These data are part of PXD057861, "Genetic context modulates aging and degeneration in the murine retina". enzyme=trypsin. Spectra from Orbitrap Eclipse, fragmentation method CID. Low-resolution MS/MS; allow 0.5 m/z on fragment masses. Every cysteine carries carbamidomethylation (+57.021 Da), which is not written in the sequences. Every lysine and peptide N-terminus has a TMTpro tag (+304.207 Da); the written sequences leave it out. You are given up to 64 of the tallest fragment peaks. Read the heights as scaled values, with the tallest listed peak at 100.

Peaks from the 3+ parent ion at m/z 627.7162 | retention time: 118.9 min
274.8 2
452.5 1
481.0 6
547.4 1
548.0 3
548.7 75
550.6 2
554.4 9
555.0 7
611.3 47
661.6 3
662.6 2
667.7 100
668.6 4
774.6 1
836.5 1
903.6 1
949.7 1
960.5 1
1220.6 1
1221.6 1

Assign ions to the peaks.
667.7 -> b9^2; 548.7 -> y2; 611.3 -> b8^2; 661.6 -> y3; 274.8 -> y2^2; 662.6 -> y3 iso1; 960.5 -> b6; 774.6 -> y4; 903.6 -> b5

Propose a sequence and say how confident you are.
DIELQGFLIPK
Probability: 99%
Competing matches: none

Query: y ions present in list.
y2, y3 and y4.